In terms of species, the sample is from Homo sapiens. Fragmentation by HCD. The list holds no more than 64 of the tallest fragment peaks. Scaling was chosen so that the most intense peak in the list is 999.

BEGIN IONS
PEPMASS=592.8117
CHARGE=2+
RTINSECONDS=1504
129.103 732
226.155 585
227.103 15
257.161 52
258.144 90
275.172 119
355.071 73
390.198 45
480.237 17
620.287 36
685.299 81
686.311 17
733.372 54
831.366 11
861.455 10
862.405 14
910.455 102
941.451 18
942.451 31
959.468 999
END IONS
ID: PKPELTEDQK [confident, 99%]
Modified residues: none
Chemical formula: C51H85N13O19
Monoisotopic mass: 1183.6085 Da
Mass error: +0.3 ppm
Explained intensity: 96%
From protein: Centrin-1 (CETN1, Q12798)
Taxon: Homo sapiens
Measured neutral mass: 1183.609 Da
Assignments: 959.47 y(8); 129.10 y(1)-H2O; 226.16 b(2); 275.17 y(2); 910.46 b(8); 258.14 y(2)-NH3; 685.30 internal PELTED; 733.37 y(6); 257.16 y(2)-H2O; 390.20 y(3); 620.29 y(5); 942.45 y(8)-NH3; 941.45 y(8)-H2O; 480.24 y(8)++; 227.10 internal PE